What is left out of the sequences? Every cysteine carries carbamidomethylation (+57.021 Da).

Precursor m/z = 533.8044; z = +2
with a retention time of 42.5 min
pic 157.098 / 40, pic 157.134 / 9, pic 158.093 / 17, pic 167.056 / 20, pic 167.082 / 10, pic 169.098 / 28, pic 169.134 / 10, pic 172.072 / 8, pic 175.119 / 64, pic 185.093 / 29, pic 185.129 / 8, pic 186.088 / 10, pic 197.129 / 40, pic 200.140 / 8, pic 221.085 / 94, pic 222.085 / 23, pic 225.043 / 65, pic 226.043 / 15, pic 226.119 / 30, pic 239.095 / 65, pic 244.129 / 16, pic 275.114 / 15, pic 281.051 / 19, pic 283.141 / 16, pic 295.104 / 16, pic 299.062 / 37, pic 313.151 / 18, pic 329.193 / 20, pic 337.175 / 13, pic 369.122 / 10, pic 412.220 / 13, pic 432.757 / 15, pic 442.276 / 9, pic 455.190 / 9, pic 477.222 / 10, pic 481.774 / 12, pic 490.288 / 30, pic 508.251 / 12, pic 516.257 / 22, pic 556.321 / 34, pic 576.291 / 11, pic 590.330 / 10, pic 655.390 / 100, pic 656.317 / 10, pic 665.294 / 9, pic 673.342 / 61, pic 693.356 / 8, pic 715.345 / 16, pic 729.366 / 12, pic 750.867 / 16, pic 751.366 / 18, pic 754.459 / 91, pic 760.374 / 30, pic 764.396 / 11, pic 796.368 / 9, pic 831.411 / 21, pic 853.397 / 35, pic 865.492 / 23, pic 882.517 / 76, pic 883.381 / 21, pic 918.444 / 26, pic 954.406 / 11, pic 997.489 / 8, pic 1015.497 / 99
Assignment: SPQVVNLGPR (firm, 99%)
Modified residues: none | Elemental formula: C46H79N15O14 | Theoretical neutral mass: 1065.5931 Da | Mass error: +1.1 ppm | Share of listed intensity explained: 35% | Backbone bonds with an ion: 8 of 9 | Protein: Uncharacterized protein (CHLRE_06g273050v5, A8HVN7) | Position in protein: 304-313 | Precursor neutral mass: 1065.594 Da | Residues the ladder does not order: G8-P9
Peaks accounted for: y6 655.390, y7 754.459, y8 882.517, y1 175.119, a2 157.098, y5 556.321, y9++ 490.288, b2 185.093, y8-NH3 865.492, y3 329.193, b3 313.151, y1-NH3 158.093, b4 412.220, y9-NH3++ 481.774, b2-H2O 167.082, y4 442.276

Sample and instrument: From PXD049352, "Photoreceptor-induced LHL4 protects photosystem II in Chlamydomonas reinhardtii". Sample organism: Chlamydomonas reinhardtii. The proteins were cleaved with trypsin. The peptides were measured on Orbitrap Exploris 480.